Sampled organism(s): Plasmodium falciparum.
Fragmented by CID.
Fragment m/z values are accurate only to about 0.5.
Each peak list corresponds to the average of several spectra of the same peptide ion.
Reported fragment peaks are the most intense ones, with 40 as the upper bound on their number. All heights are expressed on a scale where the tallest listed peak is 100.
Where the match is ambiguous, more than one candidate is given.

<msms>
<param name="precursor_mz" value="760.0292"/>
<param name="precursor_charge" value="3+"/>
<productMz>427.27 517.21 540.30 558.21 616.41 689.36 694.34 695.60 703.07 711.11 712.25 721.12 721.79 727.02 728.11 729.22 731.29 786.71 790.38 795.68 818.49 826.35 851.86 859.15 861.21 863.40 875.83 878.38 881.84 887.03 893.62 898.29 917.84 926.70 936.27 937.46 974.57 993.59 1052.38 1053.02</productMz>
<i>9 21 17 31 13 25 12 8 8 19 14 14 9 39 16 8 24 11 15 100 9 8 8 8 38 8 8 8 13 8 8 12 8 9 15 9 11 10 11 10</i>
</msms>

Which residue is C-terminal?
Arginine, R.

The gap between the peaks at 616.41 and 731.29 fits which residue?
The peaks are 114.88 apart, matching aspartate (D) with residue mass 115.03.

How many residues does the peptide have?
The peptide is 19 residues long.

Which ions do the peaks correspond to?
* 517.21 = y4
* 616.41 = y5 +V
* 731.29 = y6 +D
* 878.38 = y7 +F
* 993.59 = y8 +D
* 795.68 = y13²⁺
* 861.21 = y14²⁺ +M
* 917.84 = y15²⁺ +L
* 558.21 = b5
* 689.36 = b6 +M
* 881.84 = b15²⁺
* 1052.38 = b18²⁺ +DNI
* 427.27 = b4-H2O
* 540.30 = b5-H2O

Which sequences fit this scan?
1. C[Pyro-carbamidomethyl]ISTLMPEKIEDFDVDNIR (prob. 99%)

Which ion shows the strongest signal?
Peak at m/z 795.68, assigned y13²⁺: the last 13 residues (PEKIEDFDVDNIR), charge 2+.

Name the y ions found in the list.
y4, y5, y6, y7, y8, y13, y14 and y15.